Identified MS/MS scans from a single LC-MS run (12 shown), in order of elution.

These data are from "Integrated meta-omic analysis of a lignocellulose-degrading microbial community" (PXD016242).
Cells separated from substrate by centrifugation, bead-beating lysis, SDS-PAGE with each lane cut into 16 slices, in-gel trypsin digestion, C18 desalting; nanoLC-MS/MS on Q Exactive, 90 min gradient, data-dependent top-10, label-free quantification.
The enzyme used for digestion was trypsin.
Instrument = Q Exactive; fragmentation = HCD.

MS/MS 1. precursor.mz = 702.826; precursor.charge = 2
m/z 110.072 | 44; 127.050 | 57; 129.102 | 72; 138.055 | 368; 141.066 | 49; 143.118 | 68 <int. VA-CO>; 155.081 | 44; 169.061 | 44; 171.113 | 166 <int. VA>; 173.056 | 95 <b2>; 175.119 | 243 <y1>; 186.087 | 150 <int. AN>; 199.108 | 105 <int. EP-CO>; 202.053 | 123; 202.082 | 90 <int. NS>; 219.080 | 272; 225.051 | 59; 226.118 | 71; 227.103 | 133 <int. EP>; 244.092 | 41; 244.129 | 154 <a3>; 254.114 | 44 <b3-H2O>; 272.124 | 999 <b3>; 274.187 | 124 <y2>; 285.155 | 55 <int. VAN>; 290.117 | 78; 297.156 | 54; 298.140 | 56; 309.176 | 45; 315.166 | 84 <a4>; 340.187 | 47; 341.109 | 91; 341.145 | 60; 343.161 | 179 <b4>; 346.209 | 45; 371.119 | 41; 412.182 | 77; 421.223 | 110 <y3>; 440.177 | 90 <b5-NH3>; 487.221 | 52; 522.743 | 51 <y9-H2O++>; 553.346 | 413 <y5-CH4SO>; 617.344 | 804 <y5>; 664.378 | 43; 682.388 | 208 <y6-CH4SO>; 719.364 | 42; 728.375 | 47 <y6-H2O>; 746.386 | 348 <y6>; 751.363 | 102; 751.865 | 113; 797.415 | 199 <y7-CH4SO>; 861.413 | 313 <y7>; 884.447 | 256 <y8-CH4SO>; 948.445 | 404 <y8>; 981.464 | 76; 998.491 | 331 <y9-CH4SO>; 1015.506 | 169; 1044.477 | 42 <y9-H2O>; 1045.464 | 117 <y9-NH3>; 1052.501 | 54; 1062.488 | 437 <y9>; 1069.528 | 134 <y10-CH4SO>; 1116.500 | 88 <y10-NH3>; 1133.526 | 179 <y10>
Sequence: GDVANSDEPVM[Oxidation]VR
Conf.: 0.99
Also possible: none
Molecular formula: C56H93N17O23S

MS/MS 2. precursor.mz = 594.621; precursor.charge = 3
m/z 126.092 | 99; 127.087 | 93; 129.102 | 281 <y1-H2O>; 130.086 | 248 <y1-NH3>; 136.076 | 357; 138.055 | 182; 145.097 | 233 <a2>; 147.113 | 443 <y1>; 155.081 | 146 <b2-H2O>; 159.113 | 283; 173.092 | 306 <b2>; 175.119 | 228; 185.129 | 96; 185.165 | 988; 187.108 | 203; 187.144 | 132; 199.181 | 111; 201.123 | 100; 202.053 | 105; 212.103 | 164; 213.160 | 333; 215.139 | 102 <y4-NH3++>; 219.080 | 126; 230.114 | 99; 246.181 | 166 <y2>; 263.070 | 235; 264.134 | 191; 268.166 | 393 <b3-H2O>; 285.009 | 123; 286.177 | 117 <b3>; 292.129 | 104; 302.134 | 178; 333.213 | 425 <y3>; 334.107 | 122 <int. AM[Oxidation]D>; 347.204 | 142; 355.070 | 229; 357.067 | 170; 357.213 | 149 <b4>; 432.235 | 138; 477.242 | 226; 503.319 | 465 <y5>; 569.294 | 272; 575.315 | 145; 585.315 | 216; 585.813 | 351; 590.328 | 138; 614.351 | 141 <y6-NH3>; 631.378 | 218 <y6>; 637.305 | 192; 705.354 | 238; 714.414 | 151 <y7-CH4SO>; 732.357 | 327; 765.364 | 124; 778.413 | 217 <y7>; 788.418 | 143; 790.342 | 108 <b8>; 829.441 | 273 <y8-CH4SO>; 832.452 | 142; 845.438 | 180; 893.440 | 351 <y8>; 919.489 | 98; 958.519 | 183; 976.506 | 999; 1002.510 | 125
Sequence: ATLAM[Oxidation]DGNVDM[Oxidation]QGLSVK
Conf.: 0.99
Also possible: none
Molecular formula: C72H124N20O28S2
Another precursor seems to contribute: VIGSGTVLDTAR, charge 2, m/z 594.83; its peaks: y1 175.119, b2 213.160, y3 347.204, y5 575.315, y8 832.452, y9 919.489, y10 976.506

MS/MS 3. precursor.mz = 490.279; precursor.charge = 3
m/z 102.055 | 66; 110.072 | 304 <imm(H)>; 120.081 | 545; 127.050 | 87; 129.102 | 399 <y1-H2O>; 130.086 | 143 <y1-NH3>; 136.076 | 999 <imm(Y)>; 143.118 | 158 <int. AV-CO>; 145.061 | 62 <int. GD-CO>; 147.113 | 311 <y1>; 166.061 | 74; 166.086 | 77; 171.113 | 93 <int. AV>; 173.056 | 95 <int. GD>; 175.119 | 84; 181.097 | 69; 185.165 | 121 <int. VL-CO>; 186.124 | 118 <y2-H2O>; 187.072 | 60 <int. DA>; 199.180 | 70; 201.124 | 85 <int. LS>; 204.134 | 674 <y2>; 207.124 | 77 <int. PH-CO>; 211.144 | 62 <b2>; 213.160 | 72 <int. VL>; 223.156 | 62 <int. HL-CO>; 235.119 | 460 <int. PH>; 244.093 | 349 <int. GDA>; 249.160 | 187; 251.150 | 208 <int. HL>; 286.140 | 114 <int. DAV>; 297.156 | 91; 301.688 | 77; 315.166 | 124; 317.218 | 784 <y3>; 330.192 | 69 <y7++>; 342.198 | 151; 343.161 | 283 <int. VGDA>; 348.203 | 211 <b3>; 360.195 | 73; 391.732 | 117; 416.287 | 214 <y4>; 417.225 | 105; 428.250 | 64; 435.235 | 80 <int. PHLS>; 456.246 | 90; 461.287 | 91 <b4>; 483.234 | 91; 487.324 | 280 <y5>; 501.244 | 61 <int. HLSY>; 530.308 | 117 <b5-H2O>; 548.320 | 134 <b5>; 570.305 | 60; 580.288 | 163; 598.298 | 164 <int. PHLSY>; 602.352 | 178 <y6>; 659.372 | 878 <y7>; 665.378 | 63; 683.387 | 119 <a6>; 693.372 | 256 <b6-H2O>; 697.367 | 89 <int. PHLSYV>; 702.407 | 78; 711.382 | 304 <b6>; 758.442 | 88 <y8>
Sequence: IPHLSYVGDAVLGK
Conf.: 0.99
Also possible: none
Molecular formula: C68H109N17O19

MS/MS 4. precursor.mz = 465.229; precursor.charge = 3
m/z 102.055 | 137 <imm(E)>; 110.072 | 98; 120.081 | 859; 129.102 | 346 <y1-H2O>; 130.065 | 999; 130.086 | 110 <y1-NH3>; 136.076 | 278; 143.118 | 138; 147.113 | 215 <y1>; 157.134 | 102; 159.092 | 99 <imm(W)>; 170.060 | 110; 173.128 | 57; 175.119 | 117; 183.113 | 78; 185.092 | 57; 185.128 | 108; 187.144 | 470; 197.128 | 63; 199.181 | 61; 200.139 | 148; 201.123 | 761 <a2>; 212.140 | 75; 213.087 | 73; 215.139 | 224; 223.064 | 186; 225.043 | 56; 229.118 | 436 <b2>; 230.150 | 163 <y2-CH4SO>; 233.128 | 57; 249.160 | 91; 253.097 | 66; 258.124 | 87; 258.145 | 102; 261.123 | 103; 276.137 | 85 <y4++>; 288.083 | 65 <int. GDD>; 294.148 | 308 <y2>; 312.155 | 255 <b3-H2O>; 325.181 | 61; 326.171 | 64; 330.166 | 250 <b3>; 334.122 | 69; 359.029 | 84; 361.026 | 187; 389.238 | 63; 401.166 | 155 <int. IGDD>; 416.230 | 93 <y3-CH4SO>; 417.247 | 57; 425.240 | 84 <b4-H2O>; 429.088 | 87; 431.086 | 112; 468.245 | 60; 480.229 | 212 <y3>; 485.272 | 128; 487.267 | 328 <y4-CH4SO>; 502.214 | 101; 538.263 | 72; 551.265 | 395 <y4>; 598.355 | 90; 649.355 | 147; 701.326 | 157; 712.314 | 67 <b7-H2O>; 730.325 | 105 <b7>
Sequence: VETIGDDIAWM[Oxidation]K
Conf.: 0.99
Also possible: none
Molecular formula: C61H96N14O21S

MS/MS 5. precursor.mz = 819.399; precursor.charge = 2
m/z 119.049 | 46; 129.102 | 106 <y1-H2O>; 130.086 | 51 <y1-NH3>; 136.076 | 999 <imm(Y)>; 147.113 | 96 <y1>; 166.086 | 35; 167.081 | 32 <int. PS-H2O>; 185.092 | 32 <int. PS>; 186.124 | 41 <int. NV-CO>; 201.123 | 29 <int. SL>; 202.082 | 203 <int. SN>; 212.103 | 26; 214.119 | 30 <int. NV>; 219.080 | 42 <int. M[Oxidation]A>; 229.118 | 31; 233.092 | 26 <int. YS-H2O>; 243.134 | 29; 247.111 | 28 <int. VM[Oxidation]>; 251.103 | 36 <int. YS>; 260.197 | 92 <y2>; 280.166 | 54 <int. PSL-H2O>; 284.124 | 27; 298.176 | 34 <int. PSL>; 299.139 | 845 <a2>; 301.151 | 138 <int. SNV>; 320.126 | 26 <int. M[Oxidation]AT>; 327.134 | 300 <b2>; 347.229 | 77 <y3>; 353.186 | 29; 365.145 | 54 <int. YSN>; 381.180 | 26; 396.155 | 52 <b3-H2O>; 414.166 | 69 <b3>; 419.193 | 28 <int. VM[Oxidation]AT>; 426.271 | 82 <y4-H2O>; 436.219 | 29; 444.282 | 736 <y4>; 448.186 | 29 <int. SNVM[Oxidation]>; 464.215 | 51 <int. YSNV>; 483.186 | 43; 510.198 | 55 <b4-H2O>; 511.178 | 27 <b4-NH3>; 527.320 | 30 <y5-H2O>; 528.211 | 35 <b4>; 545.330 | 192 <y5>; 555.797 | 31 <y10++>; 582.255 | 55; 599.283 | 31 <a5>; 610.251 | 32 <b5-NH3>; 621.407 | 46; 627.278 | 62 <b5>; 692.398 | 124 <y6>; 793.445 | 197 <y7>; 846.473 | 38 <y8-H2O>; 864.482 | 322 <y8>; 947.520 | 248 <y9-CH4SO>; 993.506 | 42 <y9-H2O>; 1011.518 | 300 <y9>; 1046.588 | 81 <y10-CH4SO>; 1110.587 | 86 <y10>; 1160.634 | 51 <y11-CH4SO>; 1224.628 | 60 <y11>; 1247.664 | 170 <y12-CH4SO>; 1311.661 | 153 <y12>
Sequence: YYSNVM[Oxidation]ATFTPSLK
Conf.: 0.99
Also possible: none
Molecular formula: C75H112N16O23S

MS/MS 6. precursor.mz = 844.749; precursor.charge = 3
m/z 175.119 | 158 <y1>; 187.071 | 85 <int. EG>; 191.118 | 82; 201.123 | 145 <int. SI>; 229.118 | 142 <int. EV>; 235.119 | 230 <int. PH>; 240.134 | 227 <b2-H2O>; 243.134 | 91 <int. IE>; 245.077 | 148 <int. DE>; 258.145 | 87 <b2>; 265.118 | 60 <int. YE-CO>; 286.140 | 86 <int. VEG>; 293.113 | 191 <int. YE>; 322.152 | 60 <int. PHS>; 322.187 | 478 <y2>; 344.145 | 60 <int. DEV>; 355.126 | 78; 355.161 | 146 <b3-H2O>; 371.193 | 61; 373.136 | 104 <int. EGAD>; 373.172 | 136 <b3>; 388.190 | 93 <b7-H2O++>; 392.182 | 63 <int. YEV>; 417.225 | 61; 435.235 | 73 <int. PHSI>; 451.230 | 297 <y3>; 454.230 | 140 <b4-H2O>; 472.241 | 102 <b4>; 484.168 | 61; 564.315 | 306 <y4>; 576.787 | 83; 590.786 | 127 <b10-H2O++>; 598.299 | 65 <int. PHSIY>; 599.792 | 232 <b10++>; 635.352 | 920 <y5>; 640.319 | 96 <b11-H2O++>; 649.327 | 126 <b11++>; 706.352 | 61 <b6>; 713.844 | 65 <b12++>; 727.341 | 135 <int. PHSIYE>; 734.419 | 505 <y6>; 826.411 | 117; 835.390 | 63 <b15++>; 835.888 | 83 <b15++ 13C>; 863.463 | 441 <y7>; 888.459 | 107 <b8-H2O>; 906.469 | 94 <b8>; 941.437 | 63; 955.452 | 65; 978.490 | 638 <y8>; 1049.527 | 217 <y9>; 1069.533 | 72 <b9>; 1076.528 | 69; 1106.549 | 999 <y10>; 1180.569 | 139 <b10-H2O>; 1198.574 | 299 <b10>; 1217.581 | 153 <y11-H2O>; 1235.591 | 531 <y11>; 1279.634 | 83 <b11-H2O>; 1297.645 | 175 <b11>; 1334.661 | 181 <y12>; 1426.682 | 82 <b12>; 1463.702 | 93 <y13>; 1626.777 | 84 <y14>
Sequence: EKDVPHSIYEVEGADEVAIEFR
Conf.: 0.99
Also possible: none
Molecular formula: C112H170N28O39

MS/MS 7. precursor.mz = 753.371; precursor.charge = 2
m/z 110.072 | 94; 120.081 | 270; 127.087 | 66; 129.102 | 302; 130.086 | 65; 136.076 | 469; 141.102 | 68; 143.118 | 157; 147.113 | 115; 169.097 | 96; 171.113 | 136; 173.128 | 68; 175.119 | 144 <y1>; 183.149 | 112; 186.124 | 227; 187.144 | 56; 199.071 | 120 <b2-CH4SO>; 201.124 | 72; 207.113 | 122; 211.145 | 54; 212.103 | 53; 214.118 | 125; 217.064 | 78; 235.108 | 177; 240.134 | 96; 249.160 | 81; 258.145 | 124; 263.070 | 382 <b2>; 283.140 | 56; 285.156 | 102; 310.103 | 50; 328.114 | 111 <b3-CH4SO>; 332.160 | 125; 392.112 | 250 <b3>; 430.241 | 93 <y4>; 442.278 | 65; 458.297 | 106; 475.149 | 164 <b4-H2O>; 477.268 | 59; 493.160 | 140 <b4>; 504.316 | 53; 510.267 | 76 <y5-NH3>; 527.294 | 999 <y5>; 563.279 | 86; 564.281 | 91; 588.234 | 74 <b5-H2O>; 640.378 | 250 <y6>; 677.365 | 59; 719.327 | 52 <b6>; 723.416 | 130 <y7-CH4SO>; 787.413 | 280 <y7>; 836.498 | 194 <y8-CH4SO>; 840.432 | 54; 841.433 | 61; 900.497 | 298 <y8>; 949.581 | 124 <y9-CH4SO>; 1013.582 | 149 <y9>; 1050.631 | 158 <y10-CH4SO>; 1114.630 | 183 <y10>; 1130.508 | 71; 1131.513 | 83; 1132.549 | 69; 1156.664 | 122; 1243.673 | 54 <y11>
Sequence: M[Oxidation]DETLLM[Oxidation]IPGPTR
Conf.: 0.99
Also possible: none
Molecular formula: C63H108N16O22S2

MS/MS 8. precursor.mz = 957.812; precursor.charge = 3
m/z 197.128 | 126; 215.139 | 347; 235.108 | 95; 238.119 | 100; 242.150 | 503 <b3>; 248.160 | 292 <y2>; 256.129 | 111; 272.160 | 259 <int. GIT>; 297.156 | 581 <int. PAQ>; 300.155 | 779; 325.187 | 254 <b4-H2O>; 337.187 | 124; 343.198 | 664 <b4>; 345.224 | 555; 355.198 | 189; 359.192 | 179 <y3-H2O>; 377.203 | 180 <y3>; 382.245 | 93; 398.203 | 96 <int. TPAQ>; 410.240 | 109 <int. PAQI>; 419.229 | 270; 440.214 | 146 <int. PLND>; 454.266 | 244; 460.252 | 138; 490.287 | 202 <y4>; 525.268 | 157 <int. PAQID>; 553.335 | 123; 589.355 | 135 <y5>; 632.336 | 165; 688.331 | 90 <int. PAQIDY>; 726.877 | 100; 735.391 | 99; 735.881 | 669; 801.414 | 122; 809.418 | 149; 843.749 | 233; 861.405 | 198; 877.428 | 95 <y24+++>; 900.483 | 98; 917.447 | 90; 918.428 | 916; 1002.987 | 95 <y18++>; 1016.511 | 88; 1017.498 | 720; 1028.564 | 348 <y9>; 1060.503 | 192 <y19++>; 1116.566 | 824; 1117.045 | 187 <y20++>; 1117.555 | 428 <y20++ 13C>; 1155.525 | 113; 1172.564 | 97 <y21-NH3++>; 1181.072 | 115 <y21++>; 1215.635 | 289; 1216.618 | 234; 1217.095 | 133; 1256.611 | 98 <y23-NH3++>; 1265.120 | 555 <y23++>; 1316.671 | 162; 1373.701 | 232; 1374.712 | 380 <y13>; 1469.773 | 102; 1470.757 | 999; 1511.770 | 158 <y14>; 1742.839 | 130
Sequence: AGITPAQIDYVC[Carbamidomethyl]AHGTSTPLNDVIETK
Conf.: 0.99
Also possible: none
Molecular formula: C124H199N33O43S

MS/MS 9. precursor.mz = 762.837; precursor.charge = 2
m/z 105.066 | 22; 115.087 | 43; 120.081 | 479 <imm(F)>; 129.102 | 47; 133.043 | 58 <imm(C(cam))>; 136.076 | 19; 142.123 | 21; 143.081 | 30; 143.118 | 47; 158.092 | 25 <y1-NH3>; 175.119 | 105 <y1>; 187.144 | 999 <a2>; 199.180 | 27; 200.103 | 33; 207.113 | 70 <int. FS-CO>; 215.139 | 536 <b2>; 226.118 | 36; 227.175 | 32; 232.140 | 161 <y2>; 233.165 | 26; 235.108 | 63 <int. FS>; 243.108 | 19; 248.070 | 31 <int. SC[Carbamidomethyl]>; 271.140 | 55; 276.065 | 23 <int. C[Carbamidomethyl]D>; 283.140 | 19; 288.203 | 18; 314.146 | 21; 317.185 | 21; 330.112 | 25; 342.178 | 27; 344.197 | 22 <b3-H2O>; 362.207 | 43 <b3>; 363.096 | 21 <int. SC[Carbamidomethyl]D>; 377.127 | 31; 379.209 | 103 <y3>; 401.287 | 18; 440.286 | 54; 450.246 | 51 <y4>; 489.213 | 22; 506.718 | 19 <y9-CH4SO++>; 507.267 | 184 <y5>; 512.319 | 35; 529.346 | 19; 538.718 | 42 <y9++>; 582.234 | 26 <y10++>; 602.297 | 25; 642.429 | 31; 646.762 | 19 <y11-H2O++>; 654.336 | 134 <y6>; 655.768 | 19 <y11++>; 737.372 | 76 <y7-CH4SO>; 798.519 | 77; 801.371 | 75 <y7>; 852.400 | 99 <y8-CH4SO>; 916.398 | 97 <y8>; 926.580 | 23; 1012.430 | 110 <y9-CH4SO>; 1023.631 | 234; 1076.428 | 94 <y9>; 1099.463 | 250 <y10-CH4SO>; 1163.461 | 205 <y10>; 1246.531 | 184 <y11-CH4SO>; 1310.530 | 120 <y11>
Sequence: TLFSC[Carbamidomethyl]DM[Oxidation]FGAFGR
Conf.: 0.99
Also possible: none
Molecular formula: C67H97N17O20S2

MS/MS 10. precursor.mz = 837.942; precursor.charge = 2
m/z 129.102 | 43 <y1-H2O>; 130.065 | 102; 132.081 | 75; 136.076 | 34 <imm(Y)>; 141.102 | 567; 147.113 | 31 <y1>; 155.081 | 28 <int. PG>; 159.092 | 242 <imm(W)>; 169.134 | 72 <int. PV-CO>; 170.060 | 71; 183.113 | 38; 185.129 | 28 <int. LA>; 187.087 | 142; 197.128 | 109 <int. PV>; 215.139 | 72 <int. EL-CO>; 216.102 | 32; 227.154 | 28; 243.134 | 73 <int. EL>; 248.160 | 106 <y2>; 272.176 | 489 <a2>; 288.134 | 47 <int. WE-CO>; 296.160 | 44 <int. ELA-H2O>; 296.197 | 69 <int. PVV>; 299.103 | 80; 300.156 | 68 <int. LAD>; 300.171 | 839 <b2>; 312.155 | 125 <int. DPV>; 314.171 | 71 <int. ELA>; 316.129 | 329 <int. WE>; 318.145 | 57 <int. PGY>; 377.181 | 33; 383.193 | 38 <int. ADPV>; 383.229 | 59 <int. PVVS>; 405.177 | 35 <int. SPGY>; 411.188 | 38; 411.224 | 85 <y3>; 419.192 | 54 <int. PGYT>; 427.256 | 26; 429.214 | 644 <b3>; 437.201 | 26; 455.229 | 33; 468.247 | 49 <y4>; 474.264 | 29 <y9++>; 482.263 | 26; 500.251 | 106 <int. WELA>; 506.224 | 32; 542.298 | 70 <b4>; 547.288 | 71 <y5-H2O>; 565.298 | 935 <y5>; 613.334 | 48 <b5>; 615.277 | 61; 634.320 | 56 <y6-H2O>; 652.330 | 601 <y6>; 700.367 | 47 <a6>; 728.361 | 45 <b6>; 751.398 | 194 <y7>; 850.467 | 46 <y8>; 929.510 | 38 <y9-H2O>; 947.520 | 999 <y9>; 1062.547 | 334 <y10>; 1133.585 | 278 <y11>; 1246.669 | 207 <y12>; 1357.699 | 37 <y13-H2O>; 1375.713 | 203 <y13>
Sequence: IWELADPVVSPGYTK
Conf.: 0.99
Also possible: none
Molecular formula: C79H119N17O23

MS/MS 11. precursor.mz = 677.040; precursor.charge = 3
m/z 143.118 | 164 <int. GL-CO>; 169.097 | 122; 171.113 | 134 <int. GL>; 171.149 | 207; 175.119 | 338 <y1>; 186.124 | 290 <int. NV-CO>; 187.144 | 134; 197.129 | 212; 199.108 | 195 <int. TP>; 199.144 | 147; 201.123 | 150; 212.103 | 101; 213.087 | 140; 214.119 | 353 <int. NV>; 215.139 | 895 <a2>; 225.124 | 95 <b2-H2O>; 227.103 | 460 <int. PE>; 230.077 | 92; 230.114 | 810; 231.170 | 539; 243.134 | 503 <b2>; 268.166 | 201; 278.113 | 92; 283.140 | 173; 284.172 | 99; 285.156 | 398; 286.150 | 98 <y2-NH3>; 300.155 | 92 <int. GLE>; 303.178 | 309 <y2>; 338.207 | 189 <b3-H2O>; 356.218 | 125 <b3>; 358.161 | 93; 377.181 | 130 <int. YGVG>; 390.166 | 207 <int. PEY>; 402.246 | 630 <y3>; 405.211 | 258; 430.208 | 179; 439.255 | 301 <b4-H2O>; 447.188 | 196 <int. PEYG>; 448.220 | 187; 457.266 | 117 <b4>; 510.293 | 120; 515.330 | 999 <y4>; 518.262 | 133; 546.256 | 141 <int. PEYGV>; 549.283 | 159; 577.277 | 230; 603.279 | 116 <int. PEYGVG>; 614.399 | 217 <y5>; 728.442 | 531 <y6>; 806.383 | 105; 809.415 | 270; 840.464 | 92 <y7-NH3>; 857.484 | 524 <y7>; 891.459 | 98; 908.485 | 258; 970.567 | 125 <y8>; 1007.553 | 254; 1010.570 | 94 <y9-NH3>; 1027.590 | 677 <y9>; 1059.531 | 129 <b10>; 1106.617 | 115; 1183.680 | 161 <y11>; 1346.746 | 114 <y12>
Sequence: EILTPEYGVGLENVLVQR
Conf.: 0.99
Also possible: none
Molecular formula: C91H149N23O29

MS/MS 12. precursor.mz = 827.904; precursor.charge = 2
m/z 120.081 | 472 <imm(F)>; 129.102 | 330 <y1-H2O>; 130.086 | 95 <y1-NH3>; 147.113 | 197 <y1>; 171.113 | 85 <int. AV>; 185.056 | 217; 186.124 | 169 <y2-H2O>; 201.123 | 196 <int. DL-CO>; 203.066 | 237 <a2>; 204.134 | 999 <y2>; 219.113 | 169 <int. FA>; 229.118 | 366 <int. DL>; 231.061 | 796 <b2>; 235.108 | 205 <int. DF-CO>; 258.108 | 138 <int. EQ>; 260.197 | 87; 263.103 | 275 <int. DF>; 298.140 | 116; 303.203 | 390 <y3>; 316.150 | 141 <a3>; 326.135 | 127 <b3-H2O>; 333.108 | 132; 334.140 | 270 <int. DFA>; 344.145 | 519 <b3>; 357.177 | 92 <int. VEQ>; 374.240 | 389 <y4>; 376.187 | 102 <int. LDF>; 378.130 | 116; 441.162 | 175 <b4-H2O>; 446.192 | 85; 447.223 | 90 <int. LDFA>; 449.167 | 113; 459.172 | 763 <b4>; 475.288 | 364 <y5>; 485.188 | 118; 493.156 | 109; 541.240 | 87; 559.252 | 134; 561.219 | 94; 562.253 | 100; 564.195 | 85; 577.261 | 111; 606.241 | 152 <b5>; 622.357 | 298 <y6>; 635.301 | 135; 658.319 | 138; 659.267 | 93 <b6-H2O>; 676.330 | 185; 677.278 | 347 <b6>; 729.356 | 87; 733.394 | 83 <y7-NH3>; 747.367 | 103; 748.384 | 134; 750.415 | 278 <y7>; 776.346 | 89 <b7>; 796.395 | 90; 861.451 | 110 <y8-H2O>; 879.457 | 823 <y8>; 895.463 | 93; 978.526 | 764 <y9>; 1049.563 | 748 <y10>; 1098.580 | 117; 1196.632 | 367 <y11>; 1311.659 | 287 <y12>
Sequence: DDLDFAVEQFTAVGK
Conf.: 0.99
Also possible: none
Molecular formula: C74H111N17O26